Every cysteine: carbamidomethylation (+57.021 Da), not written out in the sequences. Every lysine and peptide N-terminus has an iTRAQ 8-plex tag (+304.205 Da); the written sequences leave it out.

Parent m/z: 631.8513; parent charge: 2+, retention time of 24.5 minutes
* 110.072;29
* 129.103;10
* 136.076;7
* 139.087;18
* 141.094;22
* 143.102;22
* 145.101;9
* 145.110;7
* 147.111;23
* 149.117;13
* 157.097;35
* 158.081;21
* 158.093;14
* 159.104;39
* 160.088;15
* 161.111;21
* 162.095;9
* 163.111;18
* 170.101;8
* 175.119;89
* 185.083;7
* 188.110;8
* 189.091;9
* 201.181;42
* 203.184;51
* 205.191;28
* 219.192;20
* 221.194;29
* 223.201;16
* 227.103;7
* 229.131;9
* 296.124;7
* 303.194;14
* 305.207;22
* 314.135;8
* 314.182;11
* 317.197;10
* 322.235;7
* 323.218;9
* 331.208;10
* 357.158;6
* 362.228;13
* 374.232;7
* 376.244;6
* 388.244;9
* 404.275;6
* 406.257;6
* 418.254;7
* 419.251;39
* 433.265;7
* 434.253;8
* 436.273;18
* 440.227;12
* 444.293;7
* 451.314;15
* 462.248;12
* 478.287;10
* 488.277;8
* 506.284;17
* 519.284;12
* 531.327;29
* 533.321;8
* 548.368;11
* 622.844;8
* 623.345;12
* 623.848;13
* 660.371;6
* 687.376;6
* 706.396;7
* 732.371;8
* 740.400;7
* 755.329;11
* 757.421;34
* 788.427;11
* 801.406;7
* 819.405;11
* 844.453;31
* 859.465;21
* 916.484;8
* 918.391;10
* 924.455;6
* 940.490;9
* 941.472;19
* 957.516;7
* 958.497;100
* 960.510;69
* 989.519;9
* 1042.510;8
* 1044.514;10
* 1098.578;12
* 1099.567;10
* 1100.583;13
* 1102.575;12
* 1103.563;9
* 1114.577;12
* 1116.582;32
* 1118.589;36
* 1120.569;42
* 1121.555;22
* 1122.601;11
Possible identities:
#1 NSPESIGVR [0.99]
Precursor mass error: -4.2 ppm; Explained intensity: 23%; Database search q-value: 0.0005; From protein: Proteasome adapter and scaffold protein ECM29 (KIAA0368, A0A0B8RVS2); Residues: 1611-1619; Protein's organism: Sus scrofa; Neutral mass: 1261.688 Da; Stretches of unproven order: none
Interpreted peaks: {"158.09": "y1-17", "175.12": "y1", "296.12": "int(SPE-18)", "314.14": "int(SPE)", "314.18": "y3-17", "331.21": "y3", "419.25": "b1", "444.29": "y4", "478.29": "a2", "488.28": "b2-18", "506.28": "b2", "531.33": "y5", "622.84": "precursor-18^2+", "623.35": "precursor-17^2+", "623.85": "precursor-17^2+ isotope", "660.37": "y6", "732.37": "b4", "740.40": "y7-17", "757.42": "y7", "801.41": "b5-18", "819.41": "b5", "844.45": "y8", "989.52": "b7"}

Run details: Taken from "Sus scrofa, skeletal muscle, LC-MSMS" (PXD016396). The biological material was derived from Sus scrofa domesticus. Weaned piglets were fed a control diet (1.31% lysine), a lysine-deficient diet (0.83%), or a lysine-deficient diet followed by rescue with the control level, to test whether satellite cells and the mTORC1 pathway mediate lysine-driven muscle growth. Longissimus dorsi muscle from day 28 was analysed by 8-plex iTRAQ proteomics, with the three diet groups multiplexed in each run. Proteins were digested with trypsin. MS/MS on Orbitrap Fusion, fragmentation by HCD.